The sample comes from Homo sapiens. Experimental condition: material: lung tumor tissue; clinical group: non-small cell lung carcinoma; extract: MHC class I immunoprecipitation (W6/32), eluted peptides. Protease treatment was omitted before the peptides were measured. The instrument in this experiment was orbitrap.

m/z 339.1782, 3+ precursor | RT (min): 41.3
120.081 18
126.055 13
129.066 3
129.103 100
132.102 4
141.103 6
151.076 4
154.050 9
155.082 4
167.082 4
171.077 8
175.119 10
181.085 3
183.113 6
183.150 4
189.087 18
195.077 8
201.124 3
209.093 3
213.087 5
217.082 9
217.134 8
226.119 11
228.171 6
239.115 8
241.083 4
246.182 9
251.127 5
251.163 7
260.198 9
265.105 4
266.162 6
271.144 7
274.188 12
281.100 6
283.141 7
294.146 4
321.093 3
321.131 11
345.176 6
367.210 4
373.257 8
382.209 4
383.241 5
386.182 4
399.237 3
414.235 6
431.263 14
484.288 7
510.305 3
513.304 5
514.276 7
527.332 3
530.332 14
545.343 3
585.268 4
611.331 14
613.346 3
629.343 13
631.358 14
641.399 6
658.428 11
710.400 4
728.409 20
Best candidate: SEAPFTHKV, probability 99%
Formula: C46H70N12O14
Monoisotopic mass: 1014.5134 Da
Backbone bonds with an ion: 6 of 8
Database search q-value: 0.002
Protein match: Nexilin (NEXN, Q0ZGT2)
Position in protein: 503-511
Measured neutral mass: 1014.513 Da
Order not shown by the fragments: S1-E2, K8-V9
Peak assignments: 120.081 -> Imm-F, 189.087 -> a2+, 217.082 -> b2+, 228.171 -> y2-H2O+, 246.182 -> y2+, 383.241 -> y3+, 484.288 -> y4+, 613.346 -> y5-H2O+, 631.358 -> y5+, 710.400 -> y6-H2O+, 728.409 -> y6+